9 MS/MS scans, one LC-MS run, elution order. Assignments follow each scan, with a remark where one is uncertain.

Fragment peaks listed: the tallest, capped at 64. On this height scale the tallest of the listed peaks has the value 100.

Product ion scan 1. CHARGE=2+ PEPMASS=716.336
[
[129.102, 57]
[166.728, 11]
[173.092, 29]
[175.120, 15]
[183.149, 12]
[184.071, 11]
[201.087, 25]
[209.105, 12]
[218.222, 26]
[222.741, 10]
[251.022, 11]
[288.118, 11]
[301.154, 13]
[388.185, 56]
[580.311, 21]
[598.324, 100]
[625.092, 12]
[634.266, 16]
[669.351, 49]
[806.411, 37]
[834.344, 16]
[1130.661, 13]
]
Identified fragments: y6 at 598.324 | y1-H2O at 129.102 | y4 at 388.185 | y7 at 669.351 | y8 at 806.411 | a2 at 173.092 | b2 at 201.087 | y6-H2O at 580.311 | b13-H2O^2+ at 634.266 | b8 at 834.344 | y3 at 301.154 | internal-HA at 209.105 | b3 at 288.118
Sequence: AESNSHHAPLSD[Dehydrated]GK
Certainty: 0.85
Modified residues: dehydration on D12; Bonds covered: 7 of 13; Precursor neutral mass: 1430.657 Da

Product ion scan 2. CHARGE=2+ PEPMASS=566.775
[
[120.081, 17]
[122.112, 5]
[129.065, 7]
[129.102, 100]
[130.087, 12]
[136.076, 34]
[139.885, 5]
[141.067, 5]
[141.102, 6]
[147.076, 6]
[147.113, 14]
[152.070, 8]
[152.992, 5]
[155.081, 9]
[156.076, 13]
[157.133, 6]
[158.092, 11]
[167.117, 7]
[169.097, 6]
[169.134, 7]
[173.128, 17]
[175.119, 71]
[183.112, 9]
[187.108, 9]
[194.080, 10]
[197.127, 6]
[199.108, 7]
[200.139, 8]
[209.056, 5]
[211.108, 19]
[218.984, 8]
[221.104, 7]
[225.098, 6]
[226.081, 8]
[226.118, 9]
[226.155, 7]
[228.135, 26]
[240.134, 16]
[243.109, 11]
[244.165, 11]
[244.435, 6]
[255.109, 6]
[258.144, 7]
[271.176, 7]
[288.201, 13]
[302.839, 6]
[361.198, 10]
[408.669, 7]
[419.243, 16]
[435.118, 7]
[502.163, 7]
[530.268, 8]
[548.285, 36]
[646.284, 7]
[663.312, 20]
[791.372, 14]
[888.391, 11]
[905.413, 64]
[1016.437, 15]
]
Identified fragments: y1 at 175.119 | y7 at 905.413 | y4 at 548.285 | b2 at 228.135 | y5 at 663.312 | b2-NH3 at 211.108 | y3 at 419.243 | y8-NH3 at 1016.437 | y6 at 791.372 | y2 at 288.201 | internal-QN at 243.109 | y1-NH3 at 158.092 | y7-NH3 at 888.391 | a2 at 200.139 | y2-NH3 at 271.176 | y5-NH3 at 646.284
Sequence: VQNQDEMIR
Certainty: 0.99
Modified residues: none; Bonds covered: 7 of 8; Precursor neutral mass: 1131.535 Da; Specificity: one end was not made by the enzyme

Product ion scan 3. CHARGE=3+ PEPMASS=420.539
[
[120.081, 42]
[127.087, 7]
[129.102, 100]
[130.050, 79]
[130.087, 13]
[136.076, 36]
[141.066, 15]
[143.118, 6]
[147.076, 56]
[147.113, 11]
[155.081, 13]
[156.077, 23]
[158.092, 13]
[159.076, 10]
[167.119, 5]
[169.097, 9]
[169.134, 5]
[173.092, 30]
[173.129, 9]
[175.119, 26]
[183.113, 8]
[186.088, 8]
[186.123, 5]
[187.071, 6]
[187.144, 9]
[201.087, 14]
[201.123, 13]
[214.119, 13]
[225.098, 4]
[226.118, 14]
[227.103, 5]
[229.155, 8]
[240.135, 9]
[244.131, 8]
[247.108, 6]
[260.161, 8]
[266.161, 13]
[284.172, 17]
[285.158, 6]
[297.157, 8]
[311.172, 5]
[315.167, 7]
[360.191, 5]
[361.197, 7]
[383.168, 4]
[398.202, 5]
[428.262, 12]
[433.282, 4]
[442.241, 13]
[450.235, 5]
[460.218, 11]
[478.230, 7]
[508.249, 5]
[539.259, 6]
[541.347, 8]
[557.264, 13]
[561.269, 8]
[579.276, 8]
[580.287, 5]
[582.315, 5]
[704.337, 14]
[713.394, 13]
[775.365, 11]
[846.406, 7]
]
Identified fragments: y1-H2O at 129.102 | immonium F at 120.081 | a2 at 173.092 | y2 at 284.172 | y6 at 704.337 | b2 at 201.087 | y4 at 442.241 | y5 at 557.264 | y2-H2O at 266.161 | y1-NH3 at 130.087 | y1 at 147.113 | y8 at 846.406 | internal-VNA at 285.158 | y5-H2O at 539.259
Sequence: AEVNAAFDSAHK
Certainty: 0.99
Modified residues: none; Bonds covered: 7 of 11; Precursor neutral mass: 1258.595 Da; Specificity: one end was not made by the enzyme

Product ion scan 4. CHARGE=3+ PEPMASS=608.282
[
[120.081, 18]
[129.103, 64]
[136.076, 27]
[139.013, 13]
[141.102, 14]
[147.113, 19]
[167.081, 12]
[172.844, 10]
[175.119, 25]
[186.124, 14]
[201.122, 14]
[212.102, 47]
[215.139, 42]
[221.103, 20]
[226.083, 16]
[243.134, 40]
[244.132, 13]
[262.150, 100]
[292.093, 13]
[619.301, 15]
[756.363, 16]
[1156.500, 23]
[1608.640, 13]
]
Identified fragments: y2 at 262.150 | internal-NP at 212.102 | a2 at 215.139 | b2 at 243.134 | y1 at 175.119 | y10 at 1156.500 | y6 at 756.363 | y5 at 619.301
Sequence: IENPNVGNNDHLEDSR
Certainty: 0.90
Modified residues: none; Bonds covered: 6 of 15; Precursor neutral mass: 1821.824 Da; Specificity: one end was not made by the enzyme

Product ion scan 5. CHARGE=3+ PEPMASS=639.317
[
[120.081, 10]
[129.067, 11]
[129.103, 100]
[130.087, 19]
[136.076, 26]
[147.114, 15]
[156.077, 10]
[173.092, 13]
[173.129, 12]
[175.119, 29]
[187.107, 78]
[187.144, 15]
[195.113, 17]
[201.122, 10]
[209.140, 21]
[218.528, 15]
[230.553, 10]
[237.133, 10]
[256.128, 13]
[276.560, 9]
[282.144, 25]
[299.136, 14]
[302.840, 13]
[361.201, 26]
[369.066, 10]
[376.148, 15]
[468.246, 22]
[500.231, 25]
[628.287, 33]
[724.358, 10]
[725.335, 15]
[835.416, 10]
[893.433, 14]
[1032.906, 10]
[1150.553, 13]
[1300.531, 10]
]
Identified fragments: y2 at 187.107 | b5 at 628.287 | b4 at 500.231 | internal-PPS at 282.144 | y5 at 468.246 | b6 at 725.335 | b8 at 893.433 | internal-PSN at 299.136 | y3-H2O at 256.128 | b10 at 1150.553
Sequence: MRPDQPPAKEPSNPPSPA
Certainty: 0.90
Modified residues: none; Bonds covered: 7 of 17; Precursor neutral mass: 1914.929 Da; Specificity: one end was not made by the enzyme

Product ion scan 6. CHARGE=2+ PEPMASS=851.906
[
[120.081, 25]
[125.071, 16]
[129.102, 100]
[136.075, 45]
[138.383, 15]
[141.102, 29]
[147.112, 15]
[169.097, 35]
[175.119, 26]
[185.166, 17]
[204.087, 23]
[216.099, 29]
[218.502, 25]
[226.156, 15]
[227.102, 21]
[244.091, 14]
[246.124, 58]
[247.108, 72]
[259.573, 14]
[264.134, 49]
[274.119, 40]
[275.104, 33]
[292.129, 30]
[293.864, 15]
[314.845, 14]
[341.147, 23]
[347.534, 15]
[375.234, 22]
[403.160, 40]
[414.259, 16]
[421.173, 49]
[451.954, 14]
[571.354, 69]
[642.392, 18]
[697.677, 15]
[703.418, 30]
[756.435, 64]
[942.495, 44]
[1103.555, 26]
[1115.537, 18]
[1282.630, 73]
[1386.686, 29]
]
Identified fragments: y13 at 1282.630 | y5 at 571.354 | y7 at 756.435 | b3 at 421.173 | a2 at 264.134 | immonium Y at 136.075 | y9 at 942.495 | b3-H2O at 403.160 | b2-H2O at 274.119 | internal-PA at 169.097 | b2-NH3 at 275.104 | b2 at 292.129 | internal-PA-CO at 141.102 | internal-PAGD at 341.147 | y3 at 375.234 | internal-EP at 227.102 | y6 at 642.392 | internal-AGD at 244.091
Sequence: QYEPAGDADNAPVSRL
Certainty: 0.90
Modified residues: none; Bonds covered: 7 of 15; Precursor neutral mass: 1701.797 Da; Specificity: one end was not made by the enzyme

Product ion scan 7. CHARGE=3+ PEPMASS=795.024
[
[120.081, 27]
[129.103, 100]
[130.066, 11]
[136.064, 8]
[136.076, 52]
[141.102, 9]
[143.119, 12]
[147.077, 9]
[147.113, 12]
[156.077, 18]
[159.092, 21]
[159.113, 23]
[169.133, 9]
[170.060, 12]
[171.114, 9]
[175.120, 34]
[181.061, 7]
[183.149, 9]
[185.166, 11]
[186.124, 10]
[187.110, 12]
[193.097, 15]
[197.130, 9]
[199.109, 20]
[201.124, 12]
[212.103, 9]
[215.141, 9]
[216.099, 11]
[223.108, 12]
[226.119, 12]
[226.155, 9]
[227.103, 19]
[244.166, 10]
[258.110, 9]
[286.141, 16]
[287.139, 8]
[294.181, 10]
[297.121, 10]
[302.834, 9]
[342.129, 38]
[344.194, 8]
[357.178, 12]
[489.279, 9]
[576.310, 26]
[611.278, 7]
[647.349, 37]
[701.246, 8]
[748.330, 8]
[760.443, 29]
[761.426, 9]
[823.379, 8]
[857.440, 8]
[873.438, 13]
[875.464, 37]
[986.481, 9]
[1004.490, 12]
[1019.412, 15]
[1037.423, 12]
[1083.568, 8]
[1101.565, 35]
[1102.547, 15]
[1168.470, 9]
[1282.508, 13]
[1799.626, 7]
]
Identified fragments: internal-PED at 342.129 | y8 at 875.464 | y6 at 647.349 | y10 at 1101.565 | y1 at 175.120 | y7 at 760.443 | y5 at 576.310 | a2 at 159.113 | b12-H2O at 1019.412 | b14 at 1282.508 | b2 at 187.110 | y9 at 1004.490 | b12 at 1037.423 | internal-D[Dehydrated]GAA at 297.121 | y9-H2O at 986.481 | y4 at 489.279 | b13 at 1168.470 | y8-H2O at 857.440 | b9 at 748.330 | y3-NH3 at 344.194 | b8 at 611.278
Sequence: SVD[Dehydrated]GAAAGHDSSMNPEDLASQSVR
Certainty: 0.60
Alternatives: SVDGAAAGHD[Dehydrated]SSMNPEDLASQSVR (confidence 0.20)
Precursor neutral mass: 2382.050 Da

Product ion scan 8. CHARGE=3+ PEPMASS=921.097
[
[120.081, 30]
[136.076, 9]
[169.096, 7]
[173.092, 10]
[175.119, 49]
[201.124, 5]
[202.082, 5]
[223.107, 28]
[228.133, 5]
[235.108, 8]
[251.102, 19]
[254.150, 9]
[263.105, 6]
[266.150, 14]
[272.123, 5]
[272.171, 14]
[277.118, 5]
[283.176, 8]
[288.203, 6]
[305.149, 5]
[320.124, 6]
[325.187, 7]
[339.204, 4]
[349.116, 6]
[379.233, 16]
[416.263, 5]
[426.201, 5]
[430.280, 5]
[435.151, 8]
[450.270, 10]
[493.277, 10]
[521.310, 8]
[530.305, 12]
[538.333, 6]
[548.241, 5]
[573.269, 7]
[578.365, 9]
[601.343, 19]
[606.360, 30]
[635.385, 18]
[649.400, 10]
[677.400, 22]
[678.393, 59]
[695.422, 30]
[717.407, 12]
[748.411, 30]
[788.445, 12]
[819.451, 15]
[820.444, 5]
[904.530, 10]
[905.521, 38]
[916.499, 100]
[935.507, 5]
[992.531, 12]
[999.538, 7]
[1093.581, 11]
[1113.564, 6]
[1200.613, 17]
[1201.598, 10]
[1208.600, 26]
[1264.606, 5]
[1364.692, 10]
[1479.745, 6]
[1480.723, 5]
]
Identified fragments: y8 at 916.499 | y1 at 175.119 | immonium F at 120.081 | y6 at 748.411 | y5 at 601.343 | y7 at 819.451 | y4 at 530.305 | b2 at 173.092 | internal-DGFD at 435.151 | internal-DGF at 320.124 | y2 at 288.203 | y3 at 416.263
Sequence: ATIDGFDLDFESTVSN[Deamidated]MPAFANQLR at M+1
Certainty: 0.85
Alternatives: ATIDGFDLDFESTVSNMPAFANQLR at M+2 (confidence 0.05)
Modified residues: deamidation on N16; Bonds covered: 9 of 24; Protein match: chitinase (IFM60648_03116, A0ABQ0ZZX1); Location: 164-188; Precursor neutral mass: 2760.269 Da (M+1 peak)

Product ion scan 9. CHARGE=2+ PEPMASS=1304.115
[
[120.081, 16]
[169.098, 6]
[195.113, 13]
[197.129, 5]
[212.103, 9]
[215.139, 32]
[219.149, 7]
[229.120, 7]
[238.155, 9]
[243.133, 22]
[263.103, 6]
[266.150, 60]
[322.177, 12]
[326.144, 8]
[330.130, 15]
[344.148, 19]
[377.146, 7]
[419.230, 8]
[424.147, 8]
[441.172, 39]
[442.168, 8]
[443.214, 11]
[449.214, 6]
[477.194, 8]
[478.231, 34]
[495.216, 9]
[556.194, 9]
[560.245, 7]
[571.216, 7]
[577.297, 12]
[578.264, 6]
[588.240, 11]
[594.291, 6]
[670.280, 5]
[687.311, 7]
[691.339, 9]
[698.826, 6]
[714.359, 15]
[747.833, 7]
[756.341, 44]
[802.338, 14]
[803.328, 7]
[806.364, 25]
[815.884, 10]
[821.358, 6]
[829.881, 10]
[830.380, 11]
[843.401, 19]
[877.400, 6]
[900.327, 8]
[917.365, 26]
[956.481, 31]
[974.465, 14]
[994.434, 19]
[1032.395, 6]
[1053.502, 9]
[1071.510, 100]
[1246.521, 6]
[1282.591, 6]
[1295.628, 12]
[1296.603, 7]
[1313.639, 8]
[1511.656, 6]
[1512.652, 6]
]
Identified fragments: a2 at 215.139 | b9 at 956.481 | b2 at 243.133 | immonium F at 120.081 | parent-NH3^2+ at 1295.628 | b3-H2O at 322.177 | b12 at 1313.639 | b4-H2O at 419.230 | b16^2+ at 877.400
Sequence: ELPPAPDVHELDPNNDFVDDLVF
Certainty: 0.60
Precursor neutral mass: 2606.215 Da

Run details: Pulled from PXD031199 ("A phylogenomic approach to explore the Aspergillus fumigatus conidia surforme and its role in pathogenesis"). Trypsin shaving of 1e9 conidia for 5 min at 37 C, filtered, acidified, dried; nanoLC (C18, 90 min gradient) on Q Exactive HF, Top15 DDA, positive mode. Recorded for this sample: material: conidial surface peptides (trypsin shaving); medium: potato dextrose agar. Cleavage enzyme: trypsin. The mass spectrometer was Q Exactive HF.